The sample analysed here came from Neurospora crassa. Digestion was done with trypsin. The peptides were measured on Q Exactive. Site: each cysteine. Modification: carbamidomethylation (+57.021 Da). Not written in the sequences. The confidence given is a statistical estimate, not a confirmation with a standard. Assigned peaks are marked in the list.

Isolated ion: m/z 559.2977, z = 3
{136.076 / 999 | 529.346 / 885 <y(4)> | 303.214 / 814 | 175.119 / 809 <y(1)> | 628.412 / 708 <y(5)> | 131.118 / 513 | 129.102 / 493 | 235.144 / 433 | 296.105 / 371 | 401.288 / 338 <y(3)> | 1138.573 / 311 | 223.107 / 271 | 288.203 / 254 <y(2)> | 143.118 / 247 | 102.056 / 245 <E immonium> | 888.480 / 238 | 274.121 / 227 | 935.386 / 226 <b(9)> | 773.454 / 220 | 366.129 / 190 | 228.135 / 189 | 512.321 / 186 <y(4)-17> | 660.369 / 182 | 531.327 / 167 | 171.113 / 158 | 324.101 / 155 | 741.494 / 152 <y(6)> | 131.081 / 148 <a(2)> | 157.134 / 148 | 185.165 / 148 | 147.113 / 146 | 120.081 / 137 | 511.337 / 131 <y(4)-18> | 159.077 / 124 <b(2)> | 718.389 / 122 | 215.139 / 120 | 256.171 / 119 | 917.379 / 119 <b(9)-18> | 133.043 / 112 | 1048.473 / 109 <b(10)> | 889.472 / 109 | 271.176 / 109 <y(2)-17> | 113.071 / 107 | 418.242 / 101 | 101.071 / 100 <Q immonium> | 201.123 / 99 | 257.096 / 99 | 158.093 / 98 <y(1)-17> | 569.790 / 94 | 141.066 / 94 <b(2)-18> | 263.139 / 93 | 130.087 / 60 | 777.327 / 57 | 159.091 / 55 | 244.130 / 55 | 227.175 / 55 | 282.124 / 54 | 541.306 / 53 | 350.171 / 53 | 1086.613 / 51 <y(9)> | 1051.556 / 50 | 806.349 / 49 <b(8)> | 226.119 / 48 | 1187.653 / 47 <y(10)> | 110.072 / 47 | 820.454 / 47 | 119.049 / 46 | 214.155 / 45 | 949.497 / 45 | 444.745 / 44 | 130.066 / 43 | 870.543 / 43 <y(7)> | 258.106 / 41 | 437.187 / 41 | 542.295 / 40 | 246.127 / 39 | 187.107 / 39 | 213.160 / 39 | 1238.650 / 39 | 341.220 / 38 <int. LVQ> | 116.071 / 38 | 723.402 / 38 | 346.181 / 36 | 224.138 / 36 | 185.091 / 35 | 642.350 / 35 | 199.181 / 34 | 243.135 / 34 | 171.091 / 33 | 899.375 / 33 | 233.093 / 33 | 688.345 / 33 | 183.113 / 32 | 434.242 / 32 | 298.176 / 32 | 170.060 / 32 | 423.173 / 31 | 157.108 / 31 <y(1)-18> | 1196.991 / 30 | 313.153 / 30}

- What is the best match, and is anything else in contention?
  - GTSDKTSEELVQIIR (confidence 0.99)

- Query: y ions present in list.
  y1, y2, y3, y4, y5, y6, y7, y9 and y10.

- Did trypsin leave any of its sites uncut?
  Cleavage did not occur after K5; the total is 1.